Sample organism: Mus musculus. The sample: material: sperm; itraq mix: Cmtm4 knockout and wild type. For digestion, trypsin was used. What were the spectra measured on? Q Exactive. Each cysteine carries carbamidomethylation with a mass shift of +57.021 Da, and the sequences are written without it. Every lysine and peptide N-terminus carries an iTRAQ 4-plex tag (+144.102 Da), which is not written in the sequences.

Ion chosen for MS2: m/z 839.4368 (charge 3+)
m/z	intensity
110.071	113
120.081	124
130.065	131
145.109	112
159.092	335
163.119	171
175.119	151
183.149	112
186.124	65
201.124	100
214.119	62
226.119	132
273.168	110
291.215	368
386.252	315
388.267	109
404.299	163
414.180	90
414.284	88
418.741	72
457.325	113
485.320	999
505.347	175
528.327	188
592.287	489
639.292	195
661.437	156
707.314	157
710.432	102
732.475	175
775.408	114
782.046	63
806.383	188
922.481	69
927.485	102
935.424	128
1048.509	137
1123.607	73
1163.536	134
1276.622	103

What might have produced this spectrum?
- QLVPQCGLTVIDLEVDGTCVR: 99%

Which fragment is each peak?
tag ion (145.11) | y1 (175.12) | TV internal (201.12) | PQ internal (226.12) | b1 (273.17) | b2 (386.25) | a3 (457.33) | b3 (485.32) | y5 (592.29) | y6 (707.31) | b5 (710.43) | y7 (806.38) | b7 (927.49) | y8 (935.42) | y9 (1048.51) | b9-H2O (1123.61) | y10 (1163.54) | y11 (1276.62)